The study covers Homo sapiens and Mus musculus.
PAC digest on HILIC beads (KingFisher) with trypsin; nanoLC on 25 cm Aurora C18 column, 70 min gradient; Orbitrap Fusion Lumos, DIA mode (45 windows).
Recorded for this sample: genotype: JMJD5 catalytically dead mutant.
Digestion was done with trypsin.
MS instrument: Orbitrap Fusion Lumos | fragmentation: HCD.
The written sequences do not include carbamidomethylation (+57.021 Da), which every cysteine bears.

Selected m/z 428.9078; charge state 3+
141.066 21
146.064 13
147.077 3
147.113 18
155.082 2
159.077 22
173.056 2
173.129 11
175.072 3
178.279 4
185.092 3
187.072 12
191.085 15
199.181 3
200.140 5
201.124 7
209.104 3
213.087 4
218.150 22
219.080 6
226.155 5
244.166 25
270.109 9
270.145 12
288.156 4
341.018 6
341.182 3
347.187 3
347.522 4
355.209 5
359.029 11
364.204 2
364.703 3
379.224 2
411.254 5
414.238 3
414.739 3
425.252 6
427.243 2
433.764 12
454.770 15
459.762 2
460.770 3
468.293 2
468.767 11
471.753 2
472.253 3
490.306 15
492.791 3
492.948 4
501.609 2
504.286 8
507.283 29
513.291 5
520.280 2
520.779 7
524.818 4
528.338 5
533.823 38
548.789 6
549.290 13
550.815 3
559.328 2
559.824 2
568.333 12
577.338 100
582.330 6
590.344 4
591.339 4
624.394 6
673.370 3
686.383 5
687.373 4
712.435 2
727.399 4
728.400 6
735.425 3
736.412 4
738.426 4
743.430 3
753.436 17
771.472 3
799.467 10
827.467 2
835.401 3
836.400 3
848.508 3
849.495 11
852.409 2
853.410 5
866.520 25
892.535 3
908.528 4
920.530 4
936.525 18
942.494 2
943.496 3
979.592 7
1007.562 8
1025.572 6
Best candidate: MSSLLERLHAK
Certainty: 99%
Alternatives: none close
Modifications: none | Elemental formula: C55H97N17O16S | Share of listed intensity explained: 45% | Cleavages seen: 10 of 10 | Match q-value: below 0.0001
Fragment matches:
147.113,y_1
218.150,y_2
355.209,y_3
468.293,y_4
624.394,y_5
753.436,y_6
866.520,y_7
433.764,y_7++
490.306,y_8++
533.823,y_9++
577.338,y_10++
219.080,b_2
200.140,y_2-H2O
201.124,y_2-NH3
735.425,y_6-H2O
736.412,y_6-NH3
848.508,y_7-H2O
849.495,y_7-NH3
425.252,y_7-NH3++
524.818,y_9-H2O++
568.333,y_10-H2O++
191.085,a_2
147.077,internal-SS-CO
175.072,internal-SS
209.104,internal-HA
270.145,internal-SSL-H2O
288.156,internal-SSL